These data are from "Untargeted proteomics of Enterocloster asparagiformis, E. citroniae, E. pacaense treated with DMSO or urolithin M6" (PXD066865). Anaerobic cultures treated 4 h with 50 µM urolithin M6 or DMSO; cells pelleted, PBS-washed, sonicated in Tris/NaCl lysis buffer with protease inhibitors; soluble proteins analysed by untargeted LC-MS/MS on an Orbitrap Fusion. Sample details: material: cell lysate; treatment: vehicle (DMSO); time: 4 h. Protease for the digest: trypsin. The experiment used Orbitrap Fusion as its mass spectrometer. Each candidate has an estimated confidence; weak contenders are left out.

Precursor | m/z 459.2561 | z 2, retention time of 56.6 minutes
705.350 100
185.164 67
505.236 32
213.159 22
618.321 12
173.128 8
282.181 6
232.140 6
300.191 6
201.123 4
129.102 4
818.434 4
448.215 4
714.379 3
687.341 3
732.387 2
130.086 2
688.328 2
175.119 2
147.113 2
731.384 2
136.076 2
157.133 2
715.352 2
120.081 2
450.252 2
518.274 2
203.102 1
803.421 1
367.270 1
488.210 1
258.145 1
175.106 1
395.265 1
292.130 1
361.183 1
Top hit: VISLGSEGR
Reliability: near certain, 99%
Mods: none; Calculated monoisotopic mass: 916.4978 Da; Matched intensity: 90%; Bonds covered: 8 of 8; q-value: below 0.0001
Ions assigned: int. IS-CO (173.128), y1 (175.119), a2 (185.164), int. IS (201.123), b2 (213.159), y2 (232.140), int. SLG (258.145), b3-H2O (282.181), b3 (300.191), y3 (361.183), b4-H2O (395.265), y4 (448.215), parent-H2O^2 (450.252), y5-NH3 (488.210), y5 (505.236), y6 (618.321), y7-H2O (687.341), y7-NH3 (688.328), y7 (705.350), y8 (818.434)